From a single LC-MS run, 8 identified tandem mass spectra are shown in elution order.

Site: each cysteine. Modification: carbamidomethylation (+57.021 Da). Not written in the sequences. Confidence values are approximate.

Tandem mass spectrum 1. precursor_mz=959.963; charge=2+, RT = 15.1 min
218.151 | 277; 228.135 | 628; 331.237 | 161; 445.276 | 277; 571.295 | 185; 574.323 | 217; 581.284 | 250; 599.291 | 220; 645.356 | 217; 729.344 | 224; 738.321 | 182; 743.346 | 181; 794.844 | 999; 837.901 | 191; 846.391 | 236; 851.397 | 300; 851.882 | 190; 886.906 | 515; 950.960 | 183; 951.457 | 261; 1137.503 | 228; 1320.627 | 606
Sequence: LNFSHGSHEQHAENIAK
Estimated probability: 99%
Explained intensity: 94% | Bonds covered: 11 of 16 | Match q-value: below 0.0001
Assigned peaks: 218.15 is y2+; 331.24 is y3+; 445.28 is y4+; 574.32 is y5+; 645.36 is y6+; 1320.63 is y12+; 729.34 is y13++; 846.39 is y15++; 228.14 is b2+; 599.29 is b5+; 743.35 is b7+; 1137.50 is b10+; 794.84 is b14++; 851.40 is b15++; 886.91 is b16++; 837.90 is y15-NH3++; 581.28 is b5-H2O+; 571.30 is a5+; 950.96 is p-H2O++; 951.46 is p-NH3++

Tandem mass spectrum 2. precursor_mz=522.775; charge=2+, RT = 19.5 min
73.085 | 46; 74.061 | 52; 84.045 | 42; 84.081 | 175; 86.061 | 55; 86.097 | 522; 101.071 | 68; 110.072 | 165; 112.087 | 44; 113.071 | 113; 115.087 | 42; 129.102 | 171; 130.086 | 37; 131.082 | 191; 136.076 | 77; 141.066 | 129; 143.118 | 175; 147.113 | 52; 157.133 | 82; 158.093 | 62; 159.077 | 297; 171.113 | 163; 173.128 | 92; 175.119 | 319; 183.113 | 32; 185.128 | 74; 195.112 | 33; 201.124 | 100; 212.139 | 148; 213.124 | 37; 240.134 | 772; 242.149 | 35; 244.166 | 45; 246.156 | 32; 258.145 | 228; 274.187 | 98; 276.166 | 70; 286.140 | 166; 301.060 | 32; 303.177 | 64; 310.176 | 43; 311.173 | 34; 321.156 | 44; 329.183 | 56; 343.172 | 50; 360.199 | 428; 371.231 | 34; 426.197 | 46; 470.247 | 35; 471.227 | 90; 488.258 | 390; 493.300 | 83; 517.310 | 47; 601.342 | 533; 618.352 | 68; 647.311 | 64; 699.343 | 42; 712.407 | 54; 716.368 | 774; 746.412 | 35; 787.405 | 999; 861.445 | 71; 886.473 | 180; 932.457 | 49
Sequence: GTVADLQGGAR
Estimated probability: 99%
Explained intensity: 77% | Bonds covered: 9 of 10 | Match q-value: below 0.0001
Assigned peaks: 175.12 is y1+; 246.16 is y2+; 303.18 is y3+; 360.20 is y4+; 488.26 is y5+; 601.34 is y6+; 716.37 is y7+; 787.41 is y8+; 886.47 is y9+; 159.08 is b2+; 258.15 is b3+; 329.18 is b4+; 158.09 is y1-NH3+; 343.17 is y4-NH3+; 471.23 is y5-NH3+; 699.34 is y7-NH3+; 141.07 is b2-H2O+; 240.13 is b3-H2O+; 311.17 is b4-H2O+; 426.20 is b5-H2O+; 131.08 is a2+; 143.12 is int(VA-CO); 171.11 is int(VA); 173.13 is int(TV-CO); 183.11 is int(TV-H2O); 201.12 is int(TV); 242.15 is int(LQ); 286.14 is int(VAD); 74.06 is imm. T; 84.05 is imm. Q-NH3; 86.10 is imm. L/I; 101.07 is imm. Q; 112.09 is imm. R-NH3

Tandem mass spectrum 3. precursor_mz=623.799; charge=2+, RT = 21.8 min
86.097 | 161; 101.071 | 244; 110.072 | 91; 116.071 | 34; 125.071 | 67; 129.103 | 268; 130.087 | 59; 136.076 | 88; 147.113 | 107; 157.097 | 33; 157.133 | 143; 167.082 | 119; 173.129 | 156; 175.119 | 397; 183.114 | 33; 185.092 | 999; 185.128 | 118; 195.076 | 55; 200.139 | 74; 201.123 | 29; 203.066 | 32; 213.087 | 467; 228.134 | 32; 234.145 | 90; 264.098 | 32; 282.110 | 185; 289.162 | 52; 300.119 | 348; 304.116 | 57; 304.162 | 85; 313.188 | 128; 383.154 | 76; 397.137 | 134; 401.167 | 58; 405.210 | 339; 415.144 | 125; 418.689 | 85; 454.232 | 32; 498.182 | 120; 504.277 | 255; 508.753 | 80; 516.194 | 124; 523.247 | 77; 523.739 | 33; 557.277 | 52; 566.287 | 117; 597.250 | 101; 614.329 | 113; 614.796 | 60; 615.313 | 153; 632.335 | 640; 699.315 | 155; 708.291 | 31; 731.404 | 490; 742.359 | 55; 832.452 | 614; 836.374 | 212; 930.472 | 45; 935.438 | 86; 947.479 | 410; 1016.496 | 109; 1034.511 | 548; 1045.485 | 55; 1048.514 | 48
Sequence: DPSDTVQVTER
Estimated probability: 99%
Explained intensity: 75% | Bonds covered: 10 of 10 | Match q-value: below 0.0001
Assigned peaks: 175.12 is y1+; 304.16 is y2+; 405.21 is y3+; 504.28 is y4+; 632.34 is y5+; 731.40 is y6+; 832.45 is y7+; 947.48 is y8+; 1034.51 is y9+; 566.29 is y10++; 213.09 is b2+; 300.12 is b3+; 415.14 is b4+; 516.19 is b5+; 614.33 is y5-H2O+; 615.31 is y5-NH3+; 1016.50 is y9-H2O+; 508.75 is y9-H2O++; 557.28 is y10-H2O++; 195.08 is b2-H2O+; 282.11 is b3-H2O+; 397.14 is b4-H2O+; 498.18 is b5-H2O+; 597.25 is b6-H2O+; 185.09 is a2+; 614.80 is p-H2O++; 173.13 is int(TV-CO); 183.11 is int(TV-H2O); 200.14 is int(VQ-CO); 201.12 is int(TV); 203.07 is int(SD); 228.13 is int(VQ); 304.12 is int(SDT); 401.17 is int(PSDT); 101.07 is imm. Q
Apparently also in the isolation window: ALQVHGGMGYSK, charge 2, m/z 624.31; its peaks: 147.11 is y1+; 185.13 is b2+; 234.15 is y2+; 313.19 is b3+; 454.23 is y4+; 699.32 is y7+; 836.37 is y8+; 935.44 is y9+

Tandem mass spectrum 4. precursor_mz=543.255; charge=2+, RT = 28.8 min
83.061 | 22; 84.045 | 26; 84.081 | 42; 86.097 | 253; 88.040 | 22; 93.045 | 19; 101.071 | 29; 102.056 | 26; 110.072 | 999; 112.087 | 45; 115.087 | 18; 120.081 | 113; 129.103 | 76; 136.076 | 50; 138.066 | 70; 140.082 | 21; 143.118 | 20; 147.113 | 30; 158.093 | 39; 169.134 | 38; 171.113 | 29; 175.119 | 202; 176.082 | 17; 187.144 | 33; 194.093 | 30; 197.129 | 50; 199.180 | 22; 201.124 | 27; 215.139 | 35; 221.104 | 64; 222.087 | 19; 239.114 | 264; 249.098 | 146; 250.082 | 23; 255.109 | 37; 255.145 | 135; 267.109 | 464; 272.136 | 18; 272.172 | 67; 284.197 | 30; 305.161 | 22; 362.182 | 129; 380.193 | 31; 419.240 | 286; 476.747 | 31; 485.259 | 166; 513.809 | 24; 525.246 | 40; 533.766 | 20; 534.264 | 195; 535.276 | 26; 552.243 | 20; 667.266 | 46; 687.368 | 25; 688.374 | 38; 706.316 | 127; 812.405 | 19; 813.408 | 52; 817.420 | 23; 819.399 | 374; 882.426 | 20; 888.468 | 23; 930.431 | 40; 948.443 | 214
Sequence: HELGDDFPR
Estimated probability: 99%
Explained intensity: 76% | Bonds covered: 7 of 8 | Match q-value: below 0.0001
Assigned peaks: 175.12 is y1+; 272.17 is y2+; 419.24 is y3+; 534.26 is y4+; 706.32 is y6+; 819.40 is y7+; 948.44 is y8+; 267.11 is b2+; 380.19 is b3+; 552.24 is b5+; 667.27 is b6+; 158.09 is y1-NH3+; 255.15 is y2-NH3+; 930.43 is y8-H2O+; 249.10 is b2-H2O+; 362.18 is b3-H2O+; 239.11 is a2+; 143.12 is int(LG-CO); 171.11 is int(LG); 84.05 is imm. E-H2O; 86.10 is imm. L/I; 88.04 is imm. D; 102.06 is imm. E; 110.07 is imm. H; 112.09 is imm. R-NH3; 120.08 is imm. F

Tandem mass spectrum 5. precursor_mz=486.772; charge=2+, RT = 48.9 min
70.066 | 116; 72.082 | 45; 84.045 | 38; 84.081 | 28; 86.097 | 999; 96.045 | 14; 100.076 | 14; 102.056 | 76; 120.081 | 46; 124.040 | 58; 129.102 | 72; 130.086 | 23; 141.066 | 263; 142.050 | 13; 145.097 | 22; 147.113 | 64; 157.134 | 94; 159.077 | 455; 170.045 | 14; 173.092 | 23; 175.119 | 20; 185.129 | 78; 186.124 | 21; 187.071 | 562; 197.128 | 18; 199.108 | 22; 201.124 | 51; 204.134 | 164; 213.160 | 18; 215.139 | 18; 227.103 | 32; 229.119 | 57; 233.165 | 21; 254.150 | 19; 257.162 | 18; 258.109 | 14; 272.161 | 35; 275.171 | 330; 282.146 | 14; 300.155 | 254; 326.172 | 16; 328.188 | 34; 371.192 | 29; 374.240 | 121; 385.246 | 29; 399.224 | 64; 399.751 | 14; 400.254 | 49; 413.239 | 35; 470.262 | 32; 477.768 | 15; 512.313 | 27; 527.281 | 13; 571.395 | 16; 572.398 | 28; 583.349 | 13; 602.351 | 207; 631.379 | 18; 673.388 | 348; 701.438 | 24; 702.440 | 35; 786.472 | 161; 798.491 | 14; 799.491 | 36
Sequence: GELADLVAGK
Estimated probability: 99%
Explained intensity: 80% | Bonds covered: 7 of 9 | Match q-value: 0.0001
Assigned peaks: 147.11 is y1+; 204.13 is y2+; 275.17 is y3+; 374.24 is y4+; 602.35 is y6+; 673.39 is y7+; 786.47 is y8+; 187.07 is b2+; 300.16 is b3+; 371.19 is b4+; 129.10 is y1-H2O+; 130.09 is y1-NH3+; 186.12 is y2-H2O+; 257.16 is y3-H2O+; 282.15 is b3-H2O+; 159.08 is a2+; 272.16 is a3+; 477.77 is p-H2O++; 157.13 is int(LA-CO); 185.13 is int(LA); 201.12 is int(DL-CO); 213.16 is int(LV); 229.12 is int(DL); 328.19 is int(DLV); 399.22 is int(ADLV); 413.24 is int(LADL); 72.08 is imm. V; 84.05 is imm. E-H2O; 84.08 is imm. K-NH3; 86.10 is imm. L/I; 102.06 is imm. E

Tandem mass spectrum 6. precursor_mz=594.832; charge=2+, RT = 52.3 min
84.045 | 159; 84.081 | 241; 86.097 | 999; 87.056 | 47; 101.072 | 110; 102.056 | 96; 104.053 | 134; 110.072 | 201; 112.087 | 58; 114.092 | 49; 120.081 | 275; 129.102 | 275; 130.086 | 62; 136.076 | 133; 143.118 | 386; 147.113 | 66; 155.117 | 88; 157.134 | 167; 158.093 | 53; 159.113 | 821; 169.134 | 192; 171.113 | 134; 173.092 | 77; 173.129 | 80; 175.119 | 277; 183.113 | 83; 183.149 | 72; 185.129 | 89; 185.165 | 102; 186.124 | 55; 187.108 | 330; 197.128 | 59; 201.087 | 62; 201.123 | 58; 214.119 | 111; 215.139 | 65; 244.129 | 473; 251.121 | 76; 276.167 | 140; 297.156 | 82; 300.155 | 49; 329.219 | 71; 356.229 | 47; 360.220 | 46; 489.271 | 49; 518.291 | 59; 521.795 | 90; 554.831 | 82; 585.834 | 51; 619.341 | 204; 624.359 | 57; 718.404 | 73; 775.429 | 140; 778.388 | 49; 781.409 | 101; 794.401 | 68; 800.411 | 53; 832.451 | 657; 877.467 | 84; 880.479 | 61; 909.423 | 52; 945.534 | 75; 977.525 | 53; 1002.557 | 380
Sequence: SVGLGGVTLETR
Estimated probability: 99%
Explained intensity: 62% | Bonds covered: 9 of 11 | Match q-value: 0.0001
Assigned peaks: 175.12 is y1+; 276.17 is y2+; 518.29 is y4+; 619.34 is y5+; 718.40 is y6+; 775.43 is y7+; 832.45 is y8+; 945.53 is y9+; 1002.56 is y10+; 187.11 is b2+; 244.13 is b3+; 158.09 is y1-NH3+; 159.11 is a2+; 143.12 is int(GL-CO); 171.11 is int(GL); 173.13 is int(VT-CO); 183.11 is int(VT-H2O); 197.13 is int(TL-H2O); 201.12 is int(VT); 214.12 is int(GGV); 215.14 is int(TL); 84.05 is imm. E-H2O; 86.10 is imm. L/I; 102.06 is imm. E; 112.09 is imm. R-NH3

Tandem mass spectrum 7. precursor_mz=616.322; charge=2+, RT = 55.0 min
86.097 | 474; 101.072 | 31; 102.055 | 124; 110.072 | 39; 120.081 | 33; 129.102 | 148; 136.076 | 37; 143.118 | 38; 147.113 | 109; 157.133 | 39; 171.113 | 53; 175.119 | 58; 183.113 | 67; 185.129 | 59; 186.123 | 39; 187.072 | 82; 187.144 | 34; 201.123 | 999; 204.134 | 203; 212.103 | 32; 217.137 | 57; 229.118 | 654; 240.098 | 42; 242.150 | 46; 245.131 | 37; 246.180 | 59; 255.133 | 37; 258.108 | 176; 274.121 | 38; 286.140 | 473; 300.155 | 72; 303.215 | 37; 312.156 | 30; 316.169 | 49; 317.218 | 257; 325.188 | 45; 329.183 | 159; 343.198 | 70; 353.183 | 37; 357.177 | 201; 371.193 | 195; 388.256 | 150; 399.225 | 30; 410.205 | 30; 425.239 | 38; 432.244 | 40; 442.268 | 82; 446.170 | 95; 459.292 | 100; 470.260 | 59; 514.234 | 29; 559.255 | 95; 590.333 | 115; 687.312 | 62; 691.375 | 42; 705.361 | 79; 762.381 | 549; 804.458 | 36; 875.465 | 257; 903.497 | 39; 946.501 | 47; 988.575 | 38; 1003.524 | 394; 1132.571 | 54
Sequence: VEGALGDMAALGK
Estimated probability: 99%
Explained intensity: 82% | Bonds covered: 12 of 12 | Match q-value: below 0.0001
Assigned peaks: 147.11 is y1+; 204.13 is y2+; 317.22 is y3+; 388.26 is y4+; 459.29 is y5+; 590.33 is y6+; 705.36 is y7+; 353.18 is y7++; 762.38 is y8+; 875.47 is y9+; 946.50 is y10+; 1003.52 is y11+; 1132.57 is y12+; 229.12 is b2+; 286.14 is b3+; 357.18 is b4+; 470.26 is b5+; 129.10 is y1-H2O+; 186.12 is y2-H2O+; 442.27 is y5-NH3+; 201.12 is a2+; 329.18 is a4+; 143.12 is int(LG-CO); 157.13 is int(AL-CO); 171.11 is int(LG); 185.13 is int(AL); 187.07 is int(EG); 240.10 is int(EGA-H2O); 242.15 is int(GAL); 258.11 is int(EGA); 274.12 is int(MAA); 371.19 is int(EGAL); 86.10 is imm. L/I; 102.06 is imm. E

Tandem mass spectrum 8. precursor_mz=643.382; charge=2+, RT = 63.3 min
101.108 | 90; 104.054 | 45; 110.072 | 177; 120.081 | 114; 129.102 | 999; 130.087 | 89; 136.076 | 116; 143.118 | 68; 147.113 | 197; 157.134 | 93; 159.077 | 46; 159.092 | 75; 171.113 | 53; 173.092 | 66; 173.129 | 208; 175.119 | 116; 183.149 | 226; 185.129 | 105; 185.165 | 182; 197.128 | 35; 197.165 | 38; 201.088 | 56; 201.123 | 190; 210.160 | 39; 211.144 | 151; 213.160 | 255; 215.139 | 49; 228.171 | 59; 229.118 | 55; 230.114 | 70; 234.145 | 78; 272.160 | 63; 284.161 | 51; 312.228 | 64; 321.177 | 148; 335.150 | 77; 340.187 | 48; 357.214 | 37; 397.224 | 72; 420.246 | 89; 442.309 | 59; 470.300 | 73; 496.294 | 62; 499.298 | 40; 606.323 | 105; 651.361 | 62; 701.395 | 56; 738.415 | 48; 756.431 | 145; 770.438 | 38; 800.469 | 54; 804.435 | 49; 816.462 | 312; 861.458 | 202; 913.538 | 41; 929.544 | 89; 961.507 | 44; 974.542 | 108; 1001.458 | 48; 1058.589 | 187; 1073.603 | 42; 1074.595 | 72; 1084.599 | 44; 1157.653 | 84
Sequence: KVELPIWVSSK
Estimated probability: 99%
Explained intensity: 46% | Bonds covered: 9 of 10 | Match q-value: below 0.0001
Assigned peaks: 147.11 is y1+; 234.15 is y2+; 321.18 is y3+; 420.25 is y4+; 606.32 is y5+; 816.46 is y7+; 929.54 is y8+; 1058.59 is y9+; 1157.65 is y10+; 228.17 is b2+; 357.21 is b3+; 470.30 is b4+; 129.10 is y1-H2O+; 130.09 is y1-NH3+; 701.40 is y6-H2O+; 210.16 is b2-H2O+; 211.14 is b2-NH3+; 340.19 is b3-NH3+; 101.11 is a1+; 397.22 is int(PIW); 496.29 is int(PIWV); 159.09 is imm. W

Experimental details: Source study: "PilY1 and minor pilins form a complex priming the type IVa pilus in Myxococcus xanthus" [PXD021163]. The sample is from Myxococcus xanthus DK 1622. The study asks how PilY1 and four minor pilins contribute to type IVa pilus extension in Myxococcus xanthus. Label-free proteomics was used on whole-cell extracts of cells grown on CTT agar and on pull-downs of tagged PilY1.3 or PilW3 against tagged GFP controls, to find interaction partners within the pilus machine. Recorded for this sample: strain: DK1622 derivative. Protease: trypsin. The mass spectrometer used for acquisition was Q Exactive.